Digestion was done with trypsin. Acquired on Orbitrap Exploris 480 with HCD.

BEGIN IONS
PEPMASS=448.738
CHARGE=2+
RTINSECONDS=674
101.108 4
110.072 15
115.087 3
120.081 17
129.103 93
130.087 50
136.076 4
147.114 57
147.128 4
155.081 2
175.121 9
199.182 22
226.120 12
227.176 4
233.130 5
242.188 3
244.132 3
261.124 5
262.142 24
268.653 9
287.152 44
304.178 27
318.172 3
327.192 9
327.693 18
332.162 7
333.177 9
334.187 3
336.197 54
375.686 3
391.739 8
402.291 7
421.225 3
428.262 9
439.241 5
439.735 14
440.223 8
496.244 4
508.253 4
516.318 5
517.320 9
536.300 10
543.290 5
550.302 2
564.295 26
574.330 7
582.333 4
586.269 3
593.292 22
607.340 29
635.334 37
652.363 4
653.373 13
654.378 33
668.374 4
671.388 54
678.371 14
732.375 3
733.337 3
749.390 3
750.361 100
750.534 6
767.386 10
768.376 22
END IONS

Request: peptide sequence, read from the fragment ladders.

Neutral mass 895.461 Da (precursor m/z 448.738, 2+).

The y-ion series, read from the C-terminus, with a start of 19.018 (water plus a proton):
y1 147.114: +128.096 = K
y2 262.142: +115.028 = D
y3 333.177: +71.035 = A
y4 496.244: +163.067 = Y
y5 593.292: +97.048 = P
y6 749.390: +156.098 = R
Subtract the last y ion from the whole peptide (MH+): 147.08 = F

Beginning at a proton (1.007), read the b ions from the N-terminus:
b2 304.178: +303.171 = a gap that fits F + R (order open)
b4 564.295: +260.117 = a gap that fits L/I + M(+15.99), or P + Y (order open)
b5 635.334: +71.039 = A
b6 750.361: +115.027 = D
From the last b ion up to MH+ less water: 128.10 = K

The assignment is FRPYADK, and calculation gives its mass as 895.455 Da.

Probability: 0.99
Fragment matches:
750.361: b6
129.103: y1-H2O
147.114: y1
130.087: y1-NH3
287.152: b2-NH3
635.334: b5
607.340: a5
304.178: b2
564.295: b4
262.142: y2
593.292: y5
120.081: F immonium
439.735: p-H2O++
536.300: a4
333.177: y3
440.223: p-NH3++
332.162: PYA internal
261.124: PY internal
233.130: PY-CO internal
496.244: y4
101.108: K immonium
136.076: Y immonium
732.375: y6-NH3
318.172: b5++
749.390: y6
244.132: y2-H2O
733.337: b6-NH3
375.686: b6++